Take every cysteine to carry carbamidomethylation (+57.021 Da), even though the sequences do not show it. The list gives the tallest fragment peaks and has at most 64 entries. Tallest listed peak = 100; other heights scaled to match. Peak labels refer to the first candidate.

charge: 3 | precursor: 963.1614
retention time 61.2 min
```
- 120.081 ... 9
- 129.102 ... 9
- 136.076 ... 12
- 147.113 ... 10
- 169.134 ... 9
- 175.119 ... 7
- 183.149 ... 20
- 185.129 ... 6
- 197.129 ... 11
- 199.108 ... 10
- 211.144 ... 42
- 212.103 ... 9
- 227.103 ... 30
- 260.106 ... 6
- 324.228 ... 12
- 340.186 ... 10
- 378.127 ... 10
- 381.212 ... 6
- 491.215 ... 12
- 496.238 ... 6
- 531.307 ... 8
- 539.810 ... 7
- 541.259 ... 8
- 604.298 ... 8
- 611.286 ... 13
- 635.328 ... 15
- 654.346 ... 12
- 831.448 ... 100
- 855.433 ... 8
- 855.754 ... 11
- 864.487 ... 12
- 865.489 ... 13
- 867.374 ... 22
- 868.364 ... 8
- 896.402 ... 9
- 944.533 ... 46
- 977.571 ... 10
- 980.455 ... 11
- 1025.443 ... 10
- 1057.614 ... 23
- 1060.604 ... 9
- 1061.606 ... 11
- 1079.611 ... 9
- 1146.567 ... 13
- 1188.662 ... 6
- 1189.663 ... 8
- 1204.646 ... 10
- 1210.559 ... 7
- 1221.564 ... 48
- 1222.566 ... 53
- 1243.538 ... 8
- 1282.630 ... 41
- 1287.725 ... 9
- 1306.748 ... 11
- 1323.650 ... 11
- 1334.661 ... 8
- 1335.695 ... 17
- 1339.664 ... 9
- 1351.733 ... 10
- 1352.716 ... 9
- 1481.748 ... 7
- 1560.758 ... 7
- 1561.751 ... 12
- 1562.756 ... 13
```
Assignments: 147.113 [y1] | 381.212 [y3] | 496.238 [y4] | 896.402 [y8] | 1025.443 [y9] | 1221.564 [y11] | 611.286 [y11++] | 1334.661 [y12] | 1282.630 [y23++] | 211.144 [b2] | 324.228 [b3] | 864.487 [b8] | 977.571 [b9] | 129.102 [y1-H2O] | 1060.604 [b10-H2O] | 1287.725 [b12-H2O] | 183.149 [a2] | 340.186 [internal IPE] | 541.259 [internal PESQV] | 654.346 [internal PESQVI] | 136.076 [imm(Y)] | 1061.606 [b10-H2O isotope] | 1222.566 [y11 isotope]
Possible identities:
  LPIPESQVITINPELPVEEAAEDYAK plus a sodium ion in place of a proton (+21.982 Da), site not determined | weak

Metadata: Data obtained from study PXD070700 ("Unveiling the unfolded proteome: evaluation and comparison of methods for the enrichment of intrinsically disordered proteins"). Biological source: Homo sapiens. Conditions of this sample: strain: MDA-MB-231; material: cells; health: breast adenocarcinoma; medium: DMEM with 10% fetal bovine serum. The protease used was trypsin. The spectra come from Orbitrap Exploris 240, and fragmentation was by HCD.